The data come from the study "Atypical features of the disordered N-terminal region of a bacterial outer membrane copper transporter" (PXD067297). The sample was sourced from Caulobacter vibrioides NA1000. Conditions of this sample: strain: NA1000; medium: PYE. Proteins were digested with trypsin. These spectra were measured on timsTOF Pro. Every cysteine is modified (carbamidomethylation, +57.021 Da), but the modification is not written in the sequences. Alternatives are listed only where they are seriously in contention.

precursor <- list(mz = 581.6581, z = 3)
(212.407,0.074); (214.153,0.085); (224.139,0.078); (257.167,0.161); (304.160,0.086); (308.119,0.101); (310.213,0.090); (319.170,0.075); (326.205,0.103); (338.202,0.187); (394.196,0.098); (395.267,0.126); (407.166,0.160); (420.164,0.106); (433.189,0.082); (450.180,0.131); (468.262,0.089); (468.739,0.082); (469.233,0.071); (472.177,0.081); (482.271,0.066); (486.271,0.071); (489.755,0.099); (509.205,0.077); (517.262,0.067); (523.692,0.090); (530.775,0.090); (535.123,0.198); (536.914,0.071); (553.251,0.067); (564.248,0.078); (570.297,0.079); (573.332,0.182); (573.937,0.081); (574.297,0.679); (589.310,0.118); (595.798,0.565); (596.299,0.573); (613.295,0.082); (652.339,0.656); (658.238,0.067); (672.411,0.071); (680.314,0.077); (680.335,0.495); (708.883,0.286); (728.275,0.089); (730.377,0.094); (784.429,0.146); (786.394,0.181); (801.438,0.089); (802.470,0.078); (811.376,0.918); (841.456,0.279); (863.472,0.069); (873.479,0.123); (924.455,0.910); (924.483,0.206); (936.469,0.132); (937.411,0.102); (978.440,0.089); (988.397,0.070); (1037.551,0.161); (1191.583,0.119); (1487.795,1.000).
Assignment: AALALLPDHGPVAGDLGR (prob. 90%)
Theoretical neutral mass: 1741.9475 Da
Error: +2.8 ppm
From protein: Protein FlbA (flbA, P21296)
Termini: one end was not made by the enzyme
What each peak is: y15+ at 1487.80; y13++ at 652.34; y12++ iso1 at 596.30; y12++ at 595.80; y14++ at 708.88; y9+ at 841.46; int PDHG at 407.17; y8+ at 784.43; int ALLP at 395.27; y10++ at 489.76; y6-H2O+ at 570.30